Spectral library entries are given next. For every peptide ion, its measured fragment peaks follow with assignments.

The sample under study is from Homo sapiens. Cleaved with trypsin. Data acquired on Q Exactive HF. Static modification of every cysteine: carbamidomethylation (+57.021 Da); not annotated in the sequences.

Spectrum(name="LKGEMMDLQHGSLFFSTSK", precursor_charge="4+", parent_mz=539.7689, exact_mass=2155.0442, peaks=[(147.112, 41, "y1"), (183.149, 31), (185.164, 9), (187.087, 19), (189.087, 11, "internal-ST"), (195.087, 10, "internal-HG"), (199.108, 10), (199.180, 11), (201.122, 16, "internal-SL"), (207.112, 12), (211.144, 14), (216.114, 55), (216.134, 16, "y2-H2O"), (227.174, 10), (234.145, 70, "y2"), (242.150, 14, "internal-LQ"), (242.186, 19, "b2"), (243.075, 10), (244.108, 36), (249.099, 9), (258.109, 9), (261.158, 13, "internal-LF"), (263.140, 12), (267.148, 15), (282.119, 10, "internal-HGS"), (285.154, 14, "y5²⁺"), (291.133, 10), (318.110, 8, "internal-GEM"), (318.146, 9), (325.148, 8), (335.192, 49, "y3"), (343.164, 10), (369.173, 12), (388.187, 11), (404.215, 11, "y4-H2O"), (418.230, 77), (422.224, 100, "y4"), (448.281, 13), (474.256, 10), (551.278, 12, "y5-H2O"), (555.779, 15, "y10²⁺"), (559.283, 16, "b5"), (569.297, 83, "y5"), (570.286, 20), (611.336, 12), (620.789, 13, "b11²⁺"), (625.318, 27), (655.303, 30, "b12-H2O²⁺"), (664.305, 32, "b12²⁺"), (706.862, 10), (707.346, 12), (711.850, 9, "b13-H2O²⁺"), (716.357, 22, "y6"), (734.367, 10), (767.418, 8), (805.346, 12, "b7"), (821.481, 18), (835.460, 33), (973.487, 17, "y9"), (1068.422, 11), (1086.414, 15), (1110.562, 9, "y10"), (1181.520, 10), (1199.508, 9)])
How sure: firm, 99%